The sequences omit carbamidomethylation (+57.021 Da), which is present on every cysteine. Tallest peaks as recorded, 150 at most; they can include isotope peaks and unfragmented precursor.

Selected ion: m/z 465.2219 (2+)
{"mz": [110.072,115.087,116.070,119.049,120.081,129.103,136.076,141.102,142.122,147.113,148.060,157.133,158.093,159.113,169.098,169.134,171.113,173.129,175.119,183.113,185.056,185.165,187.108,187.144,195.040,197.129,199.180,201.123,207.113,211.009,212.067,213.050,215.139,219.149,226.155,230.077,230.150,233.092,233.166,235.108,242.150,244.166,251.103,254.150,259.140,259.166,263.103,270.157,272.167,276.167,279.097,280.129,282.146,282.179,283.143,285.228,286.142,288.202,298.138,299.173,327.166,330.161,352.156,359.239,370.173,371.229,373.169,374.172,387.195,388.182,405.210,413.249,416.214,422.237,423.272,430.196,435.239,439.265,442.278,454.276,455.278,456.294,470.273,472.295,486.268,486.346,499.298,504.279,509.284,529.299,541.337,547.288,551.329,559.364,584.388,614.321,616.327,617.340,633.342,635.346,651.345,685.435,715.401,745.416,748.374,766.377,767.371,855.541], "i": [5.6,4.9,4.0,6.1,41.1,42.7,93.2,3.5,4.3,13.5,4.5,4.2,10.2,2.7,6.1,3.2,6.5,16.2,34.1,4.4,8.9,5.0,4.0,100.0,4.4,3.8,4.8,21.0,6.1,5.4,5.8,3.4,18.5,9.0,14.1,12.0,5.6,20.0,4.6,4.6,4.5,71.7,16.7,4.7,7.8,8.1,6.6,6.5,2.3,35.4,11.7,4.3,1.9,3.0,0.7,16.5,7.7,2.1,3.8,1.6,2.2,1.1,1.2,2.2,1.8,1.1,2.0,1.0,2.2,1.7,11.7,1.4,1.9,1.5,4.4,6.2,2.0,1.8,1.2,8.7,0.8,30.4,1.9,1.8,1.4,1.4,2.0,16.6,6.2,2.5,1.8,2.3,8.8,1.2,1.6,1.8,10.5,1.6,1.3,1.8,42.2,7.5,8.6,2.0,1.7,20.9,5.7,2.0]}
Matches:
  YDFVETR (very high)
PTMs: none; Elemental formula: C42H60N10O14; Theoretical neutral mass: 928.4290 Da; Cleavages seen: 6 of 6; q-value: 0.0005; From protein: Puromycin-sensitive aminopeptidase (Npepps, Q11011); Protein positions: 254-260; Protein's organism: Mus musculus; Termini: one end was not made by the enzyme
Labelled peaks: 175.119 (y1) | 276.167 (y2) | 405.210 (y3) | 504.279 (y4) | 651.345 (y5) | 766.377 (y6) | 279.097 (b2) | 158.093 (y1-17) | 259.140 (y2-17) | 387.195 (y3-18) | 388.182 (y3-17) | 486.268 (y4-18) | 633.342 (y5-18) | 251.103 (a2) | 120.081 (Imm-F) | 136.076 (Imm-Y)

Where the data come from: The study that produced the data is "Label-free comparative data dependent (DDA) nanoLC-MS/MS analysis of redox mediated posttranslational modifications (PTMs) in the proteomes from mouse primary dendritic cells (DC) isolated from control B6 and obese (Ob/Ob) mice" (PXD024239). The sample was prepared from Mus musculus. The study asks whether obesity and type 2 diabetes-like metabolic conditions increase glycation, glycoxidation and carbonylation of proteins in antigen presenting cells. Dendritic cells were isolated from leptin-deficient Ob/Ob mice and age-matched C57BL/6 controls in biological triplicates, and label-free bottom-up proteomics mapped redox-mediated post-translational modifications. Proteins were proteolysed with trypsin. MS/MS acquired on Q Exactive HF.